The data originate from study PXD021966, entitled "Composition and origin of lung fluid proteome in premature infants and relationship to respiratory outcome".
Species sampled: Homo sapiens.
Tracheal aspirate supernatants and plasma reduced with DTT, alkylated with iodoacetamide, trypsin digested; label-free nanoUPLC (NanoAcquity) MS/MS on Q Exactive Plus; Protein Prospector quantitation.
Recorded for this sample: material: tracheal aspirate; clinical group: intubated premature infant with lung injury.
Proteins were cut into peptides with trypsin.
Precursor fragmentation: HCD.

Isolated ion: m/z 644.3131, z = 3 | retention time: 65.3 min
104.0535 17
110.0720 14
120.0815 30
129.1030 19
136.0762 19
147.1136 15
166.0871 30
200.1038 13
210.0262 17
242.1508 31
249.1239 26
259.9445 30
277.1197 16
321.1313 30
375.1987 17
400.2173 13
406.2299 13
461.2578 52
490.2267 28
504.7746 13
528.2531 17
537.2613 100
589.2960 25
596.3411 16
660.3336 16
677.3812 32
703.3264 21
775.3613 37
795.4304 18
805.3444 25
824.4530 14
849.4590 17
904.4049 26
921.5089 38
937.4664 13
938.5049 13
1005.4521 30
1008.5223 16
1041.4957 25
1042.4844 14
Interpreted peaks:
ion	m/z
M immonium	104.0535
b(2)	242.1508
y(3)	375.1987
b(4)	400.2173
y(4)	490.2267
y(5)	589.2960
b(6)	596.3411
y(6)	660.3336
y(7)	775.3613
y(8)	904.4049
y(9)	1005.4521
Proposed peptide: LQGTPVAQMTEDAVDAER
Est. probability: 99%
Formula: C79H131N23O31S; Calculated monoisotopic mass: 1929.9102 Da; Intensity explained: 27%; Source protein: Complement C3 (C3, P01024); Residues: 982-999; Species: Homo sapiens; Precursor neutral mass: 1929.917 Da